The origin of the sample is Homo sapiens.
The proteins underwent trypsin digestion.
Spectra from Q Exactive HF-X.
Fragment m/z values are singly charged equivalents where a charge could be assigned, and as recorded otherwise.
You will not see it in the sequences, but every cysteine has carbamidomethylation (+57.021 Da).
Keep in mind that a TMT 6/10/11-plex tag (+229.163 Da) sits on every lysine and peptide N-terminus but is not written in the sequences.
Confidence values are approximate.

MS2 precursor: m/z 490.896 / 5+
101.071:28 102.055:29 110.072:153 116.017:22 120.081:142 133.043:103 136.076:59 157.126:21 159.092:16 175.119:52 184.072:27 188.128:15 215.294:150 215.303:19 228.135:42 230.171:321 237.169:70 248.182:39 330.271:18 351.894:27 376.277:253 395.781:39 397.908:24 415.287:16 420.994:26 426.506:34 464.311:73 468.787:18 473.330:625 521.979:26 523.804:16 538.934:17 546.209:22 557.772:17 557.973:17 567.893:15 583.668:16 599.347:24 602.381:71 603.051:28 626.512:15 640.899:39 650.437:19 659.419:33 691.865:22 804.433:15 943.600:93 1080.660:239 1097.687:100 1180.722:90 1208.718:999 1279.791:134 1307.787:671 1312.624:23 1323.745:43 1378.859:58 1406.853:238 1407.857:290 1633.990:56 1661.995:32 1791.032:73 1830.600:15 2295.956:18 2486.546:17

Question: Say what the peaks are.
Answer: 376.277 [y(1) +K], 473.330 [y(2) +P], 237.169 [y(2)(2+)], 943.600 [b(4)], 1080.660 [b(5) +H], 1208.718 [b(6) +Q], 1307.787 [b(7) +V], 1406.853 [b(8) +V], 1633.990 [b(10) +IN], 1180.722 [a(6)], 1279.791 [a(7)], 1378.859 [a(8)], 228.135 [int QV], 101.071 [immonium Q], 110.072 [immonium H], 133.043 [immonium C(cam)], 230.171 [tag ion], 1407.857 [b(8) 13C]

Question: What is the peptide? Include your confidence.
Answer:
1) KIQDHQVVINCAIPK (confidence 99%)

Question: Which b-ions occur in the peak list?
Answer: b4, b5, b6, b7, b8 and b10.